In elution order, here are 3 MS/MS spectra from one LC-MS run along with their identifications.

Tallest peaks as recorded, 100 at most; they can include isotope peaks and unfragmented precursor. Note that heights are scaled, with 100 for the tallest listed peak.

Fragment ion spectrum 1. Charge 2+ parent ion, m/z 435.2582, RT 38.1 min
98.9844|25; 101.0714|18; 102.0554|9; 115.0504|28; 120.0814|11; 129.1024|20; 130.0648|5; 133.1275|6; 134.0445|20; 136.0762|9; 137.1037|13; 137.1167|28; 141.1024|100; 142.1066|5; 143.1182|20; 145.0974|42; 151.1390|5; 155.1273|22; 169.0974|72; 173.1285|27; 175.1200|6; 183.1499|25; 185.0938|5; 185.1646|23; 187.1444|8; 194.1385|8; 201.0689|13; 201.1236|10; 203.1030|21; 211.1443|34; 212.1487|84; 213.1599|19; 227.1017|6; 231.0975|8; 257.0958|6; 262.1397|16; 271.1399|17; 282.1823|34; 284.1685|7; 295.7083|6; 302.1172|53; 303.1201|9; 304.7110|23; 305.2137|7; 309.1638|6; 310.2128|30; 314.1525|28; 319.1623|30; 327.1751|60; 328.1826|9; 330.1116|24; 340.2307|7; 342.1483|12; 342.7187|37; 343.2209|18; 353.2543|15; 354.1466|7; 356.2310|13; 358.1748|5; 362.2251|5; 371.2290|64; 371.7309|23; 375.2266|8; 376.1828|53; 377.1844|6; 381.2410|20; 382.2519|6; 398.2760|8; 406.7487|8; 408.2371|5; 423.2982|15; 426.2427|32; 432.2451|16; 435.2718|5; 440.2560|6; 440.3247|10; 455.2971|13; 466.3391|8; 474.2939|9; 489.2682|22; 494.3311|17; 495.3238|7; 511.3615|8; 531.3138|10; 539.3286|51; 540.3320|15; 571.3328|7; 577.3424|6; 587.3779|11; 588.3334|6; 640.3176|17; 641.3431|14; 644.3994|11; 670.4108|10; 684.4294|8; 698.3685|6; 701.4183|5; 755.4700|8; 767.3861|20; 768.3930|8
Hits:
#1 APLVLK(gg)D - very high
Modifications: a diglycine remnant of ubiquitin on K6
Ion assignments: y1 at 134.04, a2 at 141.10, a2+i at 142.11, b2 at 169.10, b3 at 282.18, y2-H2O at 358.17, y2 at 376.18, y2+i at 377.18, a5 at 466.34, y3 at 489.27, b5 at 494.33, y4 at 588.33, y5 at 701.42

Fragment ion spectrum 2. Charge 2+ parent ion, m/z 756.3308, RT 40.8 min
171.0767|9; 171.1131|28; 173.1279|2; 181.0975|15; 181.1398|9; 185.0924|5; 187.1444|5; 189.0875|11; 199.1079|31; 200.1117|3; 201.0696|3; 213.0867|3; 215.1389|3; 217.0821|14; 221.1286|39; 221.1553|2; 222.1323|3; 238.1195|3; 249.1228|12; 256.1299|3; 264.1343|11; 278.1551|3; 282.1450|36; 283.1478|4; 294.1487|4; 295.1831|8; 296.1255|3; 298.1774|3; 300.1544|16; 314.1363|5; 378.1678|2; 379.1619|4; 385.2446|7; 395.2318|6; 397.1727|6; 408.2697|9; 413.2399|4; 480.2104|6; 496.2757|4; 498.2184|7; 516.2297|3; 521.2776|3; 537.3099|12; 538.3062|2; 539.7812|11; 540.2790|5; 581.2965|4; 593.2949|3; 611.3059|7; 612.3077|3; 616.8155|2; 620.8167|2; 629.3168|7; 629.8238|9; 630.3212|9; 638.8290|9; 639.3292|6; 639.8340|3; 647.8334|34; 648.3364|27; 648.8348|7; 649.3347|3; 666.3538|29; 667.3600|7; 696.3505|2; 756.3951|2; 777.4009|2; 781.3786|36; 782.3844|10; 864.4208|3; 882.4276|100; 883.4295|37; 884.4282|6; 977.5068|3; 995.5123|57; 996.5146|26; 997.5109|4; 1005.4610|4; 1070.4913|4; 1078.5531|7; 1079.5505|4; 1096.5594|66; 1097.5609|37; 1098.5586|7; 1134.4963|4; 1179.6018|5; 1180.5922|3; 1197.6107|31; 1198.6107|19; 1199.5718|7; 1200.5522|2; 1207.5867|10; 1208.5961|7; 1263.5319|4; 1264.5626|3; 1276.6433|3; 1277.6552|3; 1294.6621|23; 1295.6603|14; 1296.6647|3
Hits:
#1 TFEEC[+125.0477]QQNLM[+15.9949]K - high
Ion assignments: a2 at 221.13, a2+i at 222.13, b2 at 249.12, y2 at 294.15, b3 at 378.17, y4 at 521.28, y6 at 777.40, y7 at 1005.46, y8-CH4SO at 1070.49, y8 at 1134.50, y9 at 1263.53

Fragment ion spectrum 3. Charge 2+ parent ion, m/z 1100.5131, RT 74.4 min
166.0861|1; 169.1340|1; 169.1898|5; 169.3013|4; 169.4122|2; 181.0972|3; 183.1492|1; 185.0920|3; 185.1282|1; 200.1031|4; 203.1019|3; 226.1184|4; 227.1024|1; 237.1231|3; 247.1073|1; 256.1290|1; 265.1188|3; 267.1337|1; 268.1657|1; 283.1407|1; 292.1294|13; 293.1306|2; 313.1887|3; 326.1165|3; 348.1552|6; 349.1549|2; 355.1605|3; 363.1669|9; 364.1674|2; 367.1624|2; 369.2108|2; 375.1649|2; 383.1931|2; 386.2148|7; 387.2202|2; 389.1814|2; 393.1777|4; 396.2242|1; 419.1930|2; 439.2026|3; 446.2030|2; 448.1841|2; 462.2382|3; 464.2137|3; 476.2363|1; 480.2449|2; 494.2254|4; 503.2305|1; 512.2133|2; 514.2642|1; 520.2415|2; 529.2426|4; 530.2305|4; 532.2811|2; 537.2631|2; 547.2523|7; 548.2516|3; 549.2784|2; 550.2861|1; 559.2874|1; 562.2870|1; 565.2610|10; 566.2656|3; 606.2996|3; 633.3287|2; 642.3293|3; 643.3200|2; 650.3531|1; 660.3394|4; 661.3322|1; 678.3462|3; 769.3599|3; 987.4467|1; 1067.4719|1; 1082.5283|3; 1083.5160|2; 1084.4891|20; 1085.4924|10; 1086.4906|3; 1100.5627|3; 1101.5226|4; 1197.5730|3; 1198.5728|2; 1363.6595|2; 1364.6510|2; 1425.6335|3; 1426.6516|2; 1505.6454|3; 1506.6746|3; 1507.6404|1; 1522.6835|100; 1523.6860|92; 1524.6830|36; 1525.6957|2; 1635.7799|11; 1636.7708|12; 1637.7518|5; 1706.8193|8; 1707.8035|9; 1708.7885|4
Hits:
#1 TTYQALPC[+125.0477]LPSMYGYPNR - high
Ion assignments: b2-H2O at 185.09, int(AL) at 185.13, int(QA) at 200.10, b2 at 203.10, int(TY-CO) at 237.12, int(TY-H2O) at 247.11, int(TY) at 265.12, int(YQ) at 292.13, int(YQ)+i at 293.13, int(QAL) at 313.19, int(PC[+125.0477]) at 326.12, b3-H2O at 348.16, b3-H2O+i at 349.15, int(YQA) at 363.17, int(YQA)+i at 364.17, int(YPN) at 375.16, y3 at 386.21, y3+i at 387.22, int(TYQ) at 393.18, int(LPC[+125.0477]) at 439.20, int(TYQA) at 464.21, b4 at 494.23, a5 at 537.26, b5-H2O at 547.25, b5-H2O+i at 548.25, y4 at 549.28, b5 at 565.26, b5+i at 566.27, y5 at 606.30, a6 at 650.35, b6-H2O at 660.34, b6 at 678.35, y6 at 769.36, y8 at 987.45, y9-NH3 at 1067.47, y9 at 1084.49, y9+i at 1085.49, y9+2i at 1086.49, y10 at 1197.57, y10+i at 1198.57, y11 at 1425.63, y12-NH3 at 1505.65, y12 at 1522.68, y12+i at 1523.69, y12+2i at 1524.68, y12+3i at 1525.70, y13 at 1635.78, y13+i at 1636.77, y14 at 1706.82

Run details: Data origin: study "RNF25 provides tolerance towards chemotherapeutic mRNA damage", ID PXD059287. The biological source of the sample is Homo sapiens. Experimental condition: strain: HAP1; material: cells; dose: 5 µM; time: 4 hours; extract: diGly (ubiquitin remnant) peptide enrichment. Peptides were generated by digestion with trypsin. Fragmentation: HCD; instrument: Q Exactive Plus.